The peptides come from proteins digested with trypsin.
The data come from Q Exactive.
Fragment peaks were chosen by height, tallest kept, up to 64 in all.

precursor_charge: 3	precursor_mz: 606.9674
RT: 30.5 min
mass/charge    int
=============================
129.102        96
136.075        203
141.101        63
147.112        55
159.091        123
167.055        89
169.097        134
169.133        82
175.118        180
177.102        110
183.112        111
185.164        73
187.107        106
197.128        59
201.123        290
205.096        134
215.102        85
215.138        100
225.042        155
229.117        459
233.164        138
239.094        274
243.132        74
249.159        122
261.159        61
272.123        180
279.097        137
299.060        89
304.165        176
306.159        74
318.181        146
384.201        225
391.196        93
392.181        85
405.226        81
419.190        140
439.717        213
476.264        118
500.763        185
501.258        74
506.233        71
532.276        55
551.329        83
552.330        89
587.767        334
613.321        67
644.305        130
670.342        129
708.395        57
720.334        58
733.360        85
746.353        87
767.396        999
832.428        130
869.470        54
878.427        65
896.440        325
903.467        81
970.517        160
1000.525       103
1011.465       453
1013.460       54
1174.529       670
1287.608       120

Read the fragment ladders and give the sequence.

In neutral form, the 3+ precursor at m/z 606.9674 has a mass of 1817.880 Da.

From a start of water plus a proton (19.018), the y ions read from the C-terminal end:
y1 175.118: +156.100 = R
y2 306.159: +131.041 = M
y3 405.226: +99.067 = V
y4 476.264: +71.038 = A
y5 613.321: +137.057 = H
y6 670.342: +57.021 = G
y7 767.396: +97.054 = P
y8 896.440: +129.044 = E
y9 1011.465: +115.025 = D
y10 1174.529: +163.064 = Y
y11 1287.608: +113.079 = L/I
Interval from the last y ion to the full peptide (MH+): 531.28 = a gap (residues unknown)

b series (read from the N-terminus; start 1.007, a proton):
b2 229.117: +228.110 = perhaps D + L/I, or E + V, or M + P (order unknown)
b? 532.276: +303.159 = perhaps F + R (order unknown)

So far the sequence reads [gap 228.110][gap 303.159]LYDEPGHAVMR, with masses in place of the unread parts. L stands for leucine or isoleucine, which have the same mass.

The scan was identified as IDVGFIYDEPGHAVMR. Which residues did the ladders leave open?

ID accounts for the 228.110 gap (calc. 228.111).
VGF accounts for the 303.159 gap (calc. 303.158).
The whole peptide comes to 1817.877 Da, against 1817.880 measured.

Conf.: 0.99
Fragment annotation: 136.075 imm(Y), 175.118 y1, 177.102 internal GF-CO, 187.107 internal DV-CO, 201.123 a2, 205.096 internal GF, 215.102 internal DV, 229.117 b2, 233.164 internal FI-CO, 261.159 internal FI, 272.123 internal DVG, 279.097 internal YD, 304.165 internal VGF, 306.159 y2, 318.181 internal GFI, 384.201 y7++, 392.181 internal IYD, 405.226 y3, 419.190 internal DVGF, 439.717 y8-H2O++, 476.264 y4, 506.233 y9++, 532.276 b5, 587.767 y10++, 613.321 y5, 644.305 y11++, 670.342 y6, 746.353 y13++, 767.396 y7, 878.427 y8-H2O, 896.440 y8, 1011.465 y9, 1174.529 y10, 1287.608 y11